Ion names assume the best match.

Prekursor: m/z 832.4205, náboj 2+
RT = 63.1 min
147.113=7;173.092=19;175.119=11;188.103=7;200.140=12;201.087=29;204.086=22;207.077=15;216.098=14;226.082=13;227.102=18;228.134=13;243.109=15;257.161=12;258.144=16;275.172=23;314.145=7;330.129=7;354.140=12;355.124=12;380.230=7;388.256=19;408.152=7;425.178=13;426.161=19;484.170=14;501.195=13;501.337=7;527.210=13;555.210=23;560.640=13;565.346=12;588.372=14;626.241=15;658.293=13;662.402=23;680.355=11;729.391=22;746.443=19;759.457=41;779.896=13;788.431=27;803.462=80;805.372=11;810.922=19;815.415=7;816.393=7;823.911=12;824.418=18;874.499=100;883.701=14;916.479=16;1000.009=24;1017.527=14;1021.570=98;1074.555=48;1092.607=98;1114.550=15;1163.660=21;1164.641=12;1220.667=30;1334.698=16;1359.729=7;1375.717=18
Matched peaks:
y1 147.11
a2 173.09
b2 201.09
int GGT 216.10
int NGA 243.11
y2-H2O 257.16
y2-NH3 258.14
y2 275.17
int NGAA 314.15
b3 330.13
y3 388.26
b4-H2O 426.16
b5-NH3 484.17
b5 501.20
y4 501.34
b6-NH3 555.21
y5 588.37
b7-NH3 626.24
y7 746.44
y8 803.46
parent-NH3^2 823.91
parent-NH3^2 iso1 824.42
y9 874.50
y10 1021.57
y11 1092.61
y13 1220.67
y14 1334.70
Likeliest peptide: AEENGAAFAGGTSLIQK
Estimated probability: 0.99
Formula: C71H114N20O26 | Monoisotopic mass: 1662.8213 Da | Error: +3.1 ppm | Bonds covered: 14 of 16 | Protein match: Large ribosomal subunit protein uL1m (MRPL1, Q9BYD6) | Protein positions: 170-186 | Protein's organism: Homo sapiens

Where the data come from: The sample analysed here came from Homo sapiens. The sample: strain: NB4; material: cells; medium: RPMI-1640; method: label-free nanoLC-MS/MS, Q Exactive, Top10 HCD. How were the ions fragmented? By HCD.